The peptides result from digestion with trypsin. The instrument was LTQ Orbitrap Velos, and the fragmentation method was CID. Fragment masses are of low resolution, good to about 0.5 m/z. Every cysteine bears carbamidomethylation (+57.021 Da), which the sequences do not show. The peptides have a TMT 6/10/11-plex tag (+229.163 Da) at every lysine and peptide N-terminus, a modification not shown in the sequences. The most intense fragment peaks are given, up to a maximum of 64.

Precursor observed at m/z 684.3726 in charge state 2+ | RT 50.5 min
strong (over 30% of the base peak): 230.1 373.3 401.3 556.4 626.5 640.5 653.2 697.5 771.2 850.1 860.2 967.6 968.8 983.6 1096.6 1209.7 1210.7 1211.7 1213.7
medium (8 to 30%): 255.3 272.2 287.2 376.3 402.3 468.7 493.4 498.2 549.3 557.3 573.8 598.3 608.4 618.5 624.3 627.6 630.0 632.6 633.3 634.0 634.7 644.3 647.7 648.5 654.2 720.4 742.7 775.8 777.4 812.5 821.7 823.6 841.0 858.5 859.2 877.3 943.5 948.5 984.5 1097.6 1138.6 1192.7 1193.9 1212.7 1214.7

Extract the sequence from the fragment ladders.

A neutral mass of 1366.731 Da follows from the precursor at m/z 684.3726 with charge 2+.

From the C-terminus, the y series, with water plus one proton (19.018) as its origin:
y2 272.2: +253.2 = tentatively P + R, order unknown
y(n) 556.4: +284.2 = tentatively F + H, or H + M(+15.99), or Q + R, order unknown
y(n) 967.6: +411.2 = an unresolved gap
End of the y ladder to MH+: 400.1 = tentatively G + N, after taking off the terminal +229.16, order unknown

b series, read from the N-terminus, starting from a proton (1.007):
b1 287.2: +286.2 = G with the terminal +229.16
b2 401.3: +114.1 = N
b3 498.2: +96.9 = P
b4 626.5: +128.3 = Q
b5 812.5: +186.0 = W
b7 983.6: +171.1 = tentatively G + N, order unknown
b8 1096.6: +113.0 = L/I
Taking water and the last b ion from MH+ leaves 253.1 = tentatively P + R, order unknown

Partial sequence: GNPQW<171.1>L<253.2>. Each L may be isoleucine.

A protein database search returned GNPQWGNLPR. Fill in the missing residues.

GN accounts for the 171.1 gap (calc. 171.064).
PR accounts for the 253.2 gap (calc. 253.154).
Whole peptide: calculated 1366.731 Da, measured 1366.731.

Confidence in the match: firm
Peak labels: y2 +PR 272.2; y5 +GNL 556.4; y8 +PQW 967.6; b1 +G 287.2; b2 +N 401.3; b3 +P 498.2; b4 +Q 626.5; b5 +W 812.5; b7 +GN 983.6; b8 +L 1096.6; b4-H2O 608.4; a2 373.3; a4 598.3; b2 iso1 402.3; y5 iso1 557.3; b4 iso1 627.6; y8 iso1 968.8; b7 iso1 984.5; b8 iso1 1097.6